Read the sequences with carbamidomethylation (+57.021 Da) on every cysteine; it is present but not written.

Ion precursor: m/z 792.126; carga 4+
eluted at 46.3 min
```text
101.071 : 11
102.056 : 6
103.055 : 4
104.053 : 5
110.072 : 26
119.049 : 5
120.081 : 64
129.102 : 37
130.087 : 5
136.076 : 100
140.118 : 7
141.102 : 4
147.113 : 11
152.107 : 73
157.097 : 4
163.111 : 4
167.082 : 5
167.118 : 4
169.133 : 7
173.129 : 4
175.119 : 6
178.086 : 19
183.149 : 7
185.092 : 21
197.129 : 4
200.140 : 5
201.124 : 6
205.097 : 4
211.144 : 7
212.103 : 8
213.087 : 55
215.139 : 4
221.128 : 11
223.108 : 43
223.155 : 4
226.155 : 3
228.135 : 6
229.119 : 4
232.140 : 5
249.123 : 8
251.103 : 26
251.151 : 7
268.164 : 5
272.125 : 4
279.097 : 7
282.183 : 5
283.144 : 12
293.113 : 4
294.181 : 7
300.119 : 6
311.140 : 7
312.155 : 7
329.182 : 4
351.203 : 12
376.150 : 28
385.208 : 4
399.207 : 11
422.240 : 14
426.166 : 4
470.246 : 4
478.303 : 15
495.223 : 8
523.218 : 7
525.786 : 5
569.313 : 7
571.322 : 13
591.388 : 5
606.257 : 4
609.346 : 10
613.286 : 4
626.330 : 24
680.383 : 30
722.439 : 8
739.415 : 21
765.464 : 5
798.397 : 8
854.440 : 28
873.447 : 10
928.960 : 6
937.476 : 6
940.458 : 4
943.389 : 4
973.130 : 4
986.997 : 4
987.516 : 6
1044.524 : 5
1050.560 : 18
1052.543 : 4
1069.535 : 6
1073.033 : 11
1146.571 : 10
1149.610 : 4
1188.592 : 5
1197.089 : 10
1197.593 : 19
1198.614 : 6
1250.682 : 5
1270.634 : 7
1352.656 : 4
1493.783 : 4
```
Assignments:
101.071 imm(Q)
110.072 imm(H)
120.081 imm(F)
129.102 y1-H2O
130.087 y1-NH3
136.076 imm(Y)
147.113 y1
157.097 internal SP-CO
167.082 internal SP-H2O
173.129 internal TV-CO
185.092 internal SP
200.140 internal VQ-CO
201.124 internal TV
205.097 internal FG
213.087 internal PD
221.128 internal FT-CO
223.108 a2
228.135 internal VQ
229.119 internal DL
249.123 internal FT
251.103 b2
272.125 internal GDV
279.097 internal DY
283.144 internal YF-CO
294.181 y2
300.119 internal SPD
311.140 internal YF
312.155 internal K[Crotonyl]D
351.203 y3
376.150 internal PDY
422.240 y4
426.166 internal DYF
523.218 internal PDYF
525.786 y9++
569.313 y5
626.330 y6
739.415 y7
798.397 y21+++
854.440 y8
873.447 y15++
928.960 y16-NH3++
937.476 y16++
1044.524 y18++
1050.560 y9
1073.033 y19++
1146.571 y20++
1197.089 y21++
1197.593 y21++ isotope
1250.682 y11
1270.634 y22++
Plausible peptides: {"YSPDYFTFGDVQHDKDTVK[Crotonyl]DLGFAGFK": 0.99}
Modifications: crotonylation on K19 | Calculated monoisotopic mass: 3164.4767 Da | Explained intensity: 67% | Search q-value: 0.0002 | Protein's organism: Escherichia coli | Precursor neutral mass: 3164.475 Da

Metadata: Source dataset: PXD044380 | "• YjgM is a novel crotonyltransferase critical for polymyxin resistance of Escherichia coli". Derived from Escherichia coli. Conditions of this sample: material: whole-cell protein; genotype: wild type; extract: crotonyl-lysine peptide enrichment. Proteins were proteolysed with trypsin. The measurements used Q Exactive as the mass spectrometer and HCD for fragmentation.